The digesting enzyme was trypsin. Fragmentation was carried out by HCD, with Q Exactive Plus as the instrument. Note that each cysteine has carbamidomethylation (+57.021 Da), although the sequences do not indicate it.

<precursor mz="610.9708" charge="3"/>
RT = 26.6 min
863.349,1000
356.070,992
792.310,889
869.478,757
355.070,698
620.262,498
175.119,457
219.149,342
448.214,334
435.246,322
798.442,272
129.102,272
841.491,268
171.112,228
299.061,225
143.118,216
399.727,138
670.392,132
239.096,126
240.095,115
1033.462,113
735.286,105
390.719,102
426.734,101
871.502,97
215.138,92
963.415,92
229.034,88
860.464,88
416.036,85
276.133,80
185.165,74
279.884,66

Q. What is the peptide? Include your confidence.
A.
  EGRLTIQAVAGDGDSADR, 0.99

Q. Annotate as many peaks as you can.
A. 175.119 -> y1, 448.214 -> y4, 620.262 -> y6, 735.286 -> y7, 792.310 -> y8, 863.349 -> y9, 1033.462 -> y11, 670.392 -> b6, 798.442 -> b7, 399.727 -> b7²⁺, 869.478 -> b8, 435.246 -> b8²⁺, 390.719 -> b7-H2O²⁺, 426.734 -> b8-NH3²⁺, 841.491 -> a8, 143.118 -> int(AV-CO), 171.112 -> int(AV), 215.138 -> int(LT)